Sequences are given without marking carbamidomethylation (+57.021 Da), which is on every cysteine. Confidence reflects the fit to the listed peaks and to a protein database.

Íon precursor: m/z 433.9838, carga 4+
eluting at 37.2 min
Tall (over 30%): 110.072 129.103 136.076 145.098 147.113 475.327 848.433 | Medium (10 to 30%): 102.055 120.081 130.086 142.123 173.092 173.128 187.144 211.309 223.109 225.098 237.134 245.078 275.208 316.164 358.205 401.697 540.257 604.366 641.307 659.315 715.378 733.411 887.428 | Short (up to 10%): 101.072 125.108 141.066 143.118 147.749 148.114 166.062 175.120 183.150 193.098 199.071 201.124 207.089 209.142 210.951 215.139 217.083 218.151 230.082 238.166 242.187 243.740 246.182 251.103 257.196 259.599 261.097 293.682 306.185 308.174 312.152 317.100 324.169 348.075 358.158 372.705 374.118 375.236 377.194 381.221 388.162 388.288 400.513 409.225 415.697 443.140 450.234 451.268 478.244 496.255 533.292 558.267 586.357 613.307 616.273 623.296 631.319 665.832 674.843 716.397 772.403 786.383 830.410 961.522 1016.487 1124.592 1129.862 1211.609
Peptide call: ITAVHSYIDEESIKK
ID confidence: 0.99
PTMs: none | Theoretical neutral mass: 1731.9043 Da | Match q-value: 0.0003 | Taxon: Clostridioides difficile | Order taken from the database: I1-T2, A3-V4
Peak identities: y1-H2O at 129.103, y7 at 848.433, immonium H at 110.072, y4 at 475.327, y1 at 147.113, immonium Y at 136.076, immonium E at 102.055, a2 at 187.144, y2 at 275.208, y5 at 604.366, y1-NH3 at 130.086, y6 at 733.411, y6-H2O++ at 358.205, y12-H2O++ at 715.378, internal AVH at 308.174, y2-H2O at 257.196, y11++ at 674.843, y10 at 1211.609, y5-H2O++ at 293.682, internal HSY at 388.162, y8 at 961.522, y5-H2O at 586.357, y11-H2O++ at 665.832, y11+++ at 450.234, b7 at 772.403, y4++ at 238.166, internal DEE at 374.118, y3 at 388.288, b2 at 215.139, y9 at 1124.592, internal VHS at 324.169, internal IDE at 358.158

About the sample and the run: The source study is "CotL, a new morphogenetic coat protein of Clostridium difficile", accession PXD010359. Species of origin: Clostridioides difficile 630. Recorded for this sample: strain: 630; material: spores; extract: total spore proteins, urea 8 M. The digestion used trypsin. The mass spectrometer used was Q Exactive HF, with HCD as the fragmentation method.